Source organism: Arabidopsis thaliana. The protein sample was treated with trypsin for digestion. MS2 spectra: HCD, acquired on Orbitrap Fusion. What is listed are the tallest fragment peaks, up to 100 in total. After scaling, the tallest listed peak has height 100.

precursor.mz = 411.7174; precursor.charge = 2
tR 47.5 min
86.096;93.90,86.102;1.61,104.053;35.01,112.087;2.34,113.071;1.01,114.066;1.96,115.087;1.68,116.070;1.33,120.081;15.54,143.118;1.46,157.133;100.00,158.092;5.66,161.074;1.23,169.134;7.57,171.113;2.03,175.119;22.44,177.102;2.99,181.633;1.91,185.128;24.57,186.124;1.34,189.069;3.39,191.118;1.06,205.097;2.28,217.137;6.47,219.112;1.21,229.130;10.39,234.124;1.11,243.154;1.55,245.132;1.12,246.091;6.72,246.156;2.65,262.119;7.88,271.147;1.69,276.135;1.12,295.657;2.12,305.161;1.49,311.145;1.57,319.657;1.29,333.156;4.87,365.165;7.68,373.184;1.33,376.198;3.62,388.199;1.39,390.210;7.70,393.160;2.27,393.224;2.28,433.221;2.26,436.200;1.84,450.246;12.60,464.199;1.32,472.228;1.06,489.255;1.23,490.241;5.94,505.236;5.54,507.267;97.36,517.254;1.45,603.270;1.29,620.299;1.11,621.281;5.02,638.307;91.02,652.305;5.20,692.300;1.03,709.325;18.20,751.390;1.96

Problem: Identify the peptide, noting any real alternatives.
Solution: ALMGGFAR
How sure: 0.99

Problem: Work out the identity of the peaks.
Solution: 175.12 (y1); 246.16 (y2); 393.22 (y3); 450.25 (y4); 507.27 (y5); 638.31 (y6); 319.66 (y6^2+); 751.39 (y7); 376.20 (y7^2+); 185.13 (b2); 158.09 (y1-17); 229.13 (y2-17); 433.22 (y4-17); 490.24 (y5-17); 621.28 (y6-17); 311.15 (y6-17^2+); 157.13 (a2); 161.07 (int. MG-28); 177.10 (int. GF-28); 189.07 (int. MG); 191.12 (int. FA-28); 205.10 (int. GF); 217.14 (int. LM-28); 219.11 (int. FA); 245.13 (int. LM); 246.09 (int. MGG); 262.12 (int. GGF); 276.14 (int. GFA); 333.16 (int. GGFA); 393.16 (int. MGGF); 86.10 (imm L/I); 104.05 (imm M); 112.09 (imm R-17); 120.08 (imm F)

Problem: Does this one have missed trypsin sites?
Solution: No missed sites.